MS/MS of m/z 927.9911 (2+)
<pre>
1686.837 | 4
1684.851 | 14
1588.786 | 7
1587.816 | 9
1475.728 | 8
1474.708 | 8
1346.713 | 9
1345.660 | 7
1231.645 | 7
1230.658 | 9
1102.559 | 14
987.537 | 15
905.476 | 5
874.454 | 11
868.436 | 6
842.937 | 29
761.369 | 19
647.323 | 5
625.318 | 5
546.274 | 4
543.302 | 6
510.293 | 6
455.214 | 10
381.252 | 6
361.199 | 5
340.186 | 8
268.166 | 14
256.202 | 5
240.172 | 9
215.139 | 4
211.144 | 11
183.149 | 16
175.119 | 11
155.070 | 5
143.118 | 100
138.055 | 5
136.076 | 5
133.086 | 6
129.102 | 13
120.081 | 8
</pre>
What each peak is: y1 175.119, y2 361.199, y4 546.274, y5 647.323, y6 761.369, y7 874.454, y8 987.537, y9 1102.559, y10 1230.658, y12 1474.708, y13 1587.816, y14 1684.851, y14^2+ 842.937, b2 268.166, b3 381.252, b4 510.293, b5 625.318, b7 868.436, a1 143.118, a2 240.172, int(PI-28) 183.149, int(PI) 211.144, int(PIE) 340.186, int(PIED) 455.214
Plausible peptides:
1. (+57.02)-IPIEDKDLINTANWR, very likely, 85%
Modified residues: carbamidomethylation on the N-terminus; Molecular formula: C82H131N23O26; Precursor mass error: +2.2 ppm; Intensity explained: 77%; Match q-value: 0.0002; From protein: Desmocollin-3 (DSC3, Q14574); Taxon: Homo sapiens

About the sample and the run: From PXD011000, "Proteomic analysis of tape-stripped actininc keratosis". Source species: Homo sapiens. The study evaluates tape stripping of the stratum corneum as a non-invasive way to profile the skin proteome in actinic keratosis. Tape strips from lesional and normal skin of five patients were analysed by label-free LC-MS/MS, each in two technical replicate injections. Recorded for this sample: material: skin stratum corneum (tape strip); clinical group: actinic keratosis lesion. Digestion protease: trypsin. The instrument in this experiment was Q Exactive; ions were fragmented by HCD.